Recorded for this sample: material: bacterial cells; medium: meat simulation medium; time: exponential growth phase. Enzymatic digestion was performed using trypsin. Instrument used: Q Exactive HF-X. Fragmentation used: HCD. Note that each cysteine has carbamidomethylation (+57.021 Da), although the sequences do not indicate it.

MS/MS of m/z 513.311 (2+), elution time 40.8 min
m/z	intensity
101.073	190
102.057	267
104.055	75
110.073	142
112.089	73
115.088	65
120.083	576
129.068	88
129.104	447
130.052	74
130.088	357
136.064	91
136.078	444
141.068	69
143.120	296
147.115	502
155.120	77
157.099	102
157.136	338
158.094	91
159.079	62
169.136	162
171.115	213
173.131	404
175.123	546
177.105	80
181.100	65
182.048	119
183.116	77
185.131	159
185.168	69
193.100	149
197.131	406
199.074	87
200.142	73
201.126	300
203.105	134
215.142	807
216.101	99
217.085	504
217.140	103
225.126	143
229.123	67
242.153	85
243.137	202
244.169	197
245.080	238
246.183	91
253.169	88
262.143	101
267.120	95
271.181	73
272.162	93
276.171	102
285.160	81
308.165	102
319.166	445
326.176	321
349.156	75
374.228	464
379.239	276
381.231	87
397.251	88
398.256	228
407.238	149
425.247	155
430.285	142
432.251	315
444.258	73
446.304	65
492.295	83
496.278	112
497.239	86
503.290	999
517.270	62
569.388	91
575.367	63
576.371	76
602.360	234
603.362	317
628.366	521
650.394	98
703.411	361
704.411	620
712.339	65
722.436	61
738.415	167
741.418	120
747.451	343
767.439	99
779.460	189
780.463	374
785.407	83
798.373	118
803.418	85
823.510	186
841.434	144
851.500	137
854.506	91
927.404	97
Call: AGLRPGWLR (90%)
Formula: C47H76N16O10 | Monoisotopic mass: 1024.5930 Da | Share of listed intensity explained: 13% | Bonds covered: 5 of 8 | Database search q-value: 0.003 | Measured neutral mass: 1024.607 Da
Ion assignments:
a2 101.073
Imm-R-NH3 112.089
b2 129.068
y1-NH3 158.094
y1 175.123
b3 242.153
y2-NH3 271.181
b4-NH3 381.231
b4 398.256
y5 628.366
b7 738.415
y6-NH3 767.439
a8 823.510
b8 851.500